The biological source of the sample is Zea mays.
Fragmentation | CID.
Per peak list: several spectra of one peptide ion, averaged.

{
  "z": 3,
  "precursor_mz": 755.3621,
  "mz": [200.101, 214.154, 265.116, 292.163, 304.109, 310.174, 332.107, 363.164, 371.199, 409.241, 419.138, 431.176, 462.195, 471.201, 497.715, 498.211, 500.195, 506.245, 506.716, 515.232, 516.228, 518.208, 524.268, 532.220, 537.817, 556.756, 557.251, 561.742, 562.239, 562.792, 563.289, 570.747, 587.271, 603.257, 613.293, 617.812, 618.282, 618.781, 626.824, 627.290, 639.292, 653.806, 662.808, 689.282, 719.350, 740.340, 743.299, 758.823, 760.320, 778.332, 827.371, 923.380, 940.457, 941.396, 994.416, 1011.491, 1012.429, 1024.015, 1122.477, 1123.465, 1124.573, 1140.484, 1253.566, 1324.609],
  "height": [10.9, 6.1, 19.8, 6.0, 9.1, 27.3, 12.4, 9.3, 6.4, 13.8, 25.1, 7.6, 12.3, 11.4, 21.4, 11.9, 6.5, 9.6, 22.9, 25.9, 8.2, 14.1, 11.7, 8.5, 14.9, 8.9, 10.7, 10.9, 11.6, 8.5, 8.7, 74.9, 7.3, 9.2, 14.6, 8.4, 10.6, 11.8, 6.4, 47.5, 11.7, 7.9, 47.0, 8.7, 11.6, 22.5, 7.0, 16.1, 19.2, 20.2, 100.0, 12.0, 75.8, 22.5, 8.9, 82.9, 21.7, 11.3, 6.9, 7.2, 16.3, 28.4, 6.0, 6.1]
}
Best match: EYDKGNAYAQIAISTDDVYK (prob. 99%)
Elemental formula: C100H150N24O36
Calculated monoisotopic mass: 2263.0645 Da
Explained intensity: 85%
Bonds covered: 12 of 19
Ions assigned: 200.10 = int AQ | 265.12 = a2 | 292.16 = y2-H2O | 304.11 = int STD | 310.17 = y2 | 332.11 = int TDD | 363.16 = int YAQ | 371.20 = int KGNA | 409.24 = y3 | 419.14 = int STDD | 431.18 = int TDDV | 462.20 = b8-H2O++ | 471.20 = b8++ | 497.72 = b9-H2O++ | 498.21 = b9-NH3++ | 506.25 = y9++ | 506.72 = b9++ | 524.27 = y4 | 561.74 = b10-H2O++ | 562.24 = b10-NH3++ | 562.79 = y10++ | 563.29 = y10++ iso1 | 570.75 = b10++ | 617.81 = y11-H2O++ | 618.28 = b11-H2O++ | 618.78 = b11-NH3++ | 626.82 = y11++ | 627.29 = b11++ | 639.29 = y5 | 653.81 = b12-H2O++ | 662.81 = b12++ | 689.28 = b6-H2O | 719.35 = b13++ | 740.34 = y6 | 760.32 = b7-H2O | 778.33 = b7 | 827.37 = y7 | 923.38 = b8-H2O | 940.46 = y8 | 941.40 = b8 | 994.42 = b9-H2O | 1011.49 = y9 | 1012.43 = b9 | 1122.48 = b10-H2O | 1123.47 = b10-NH3 | 1124.57 = y10 | 1140.48 = b10 | 1253.57 = b11 | 1324.61 = b12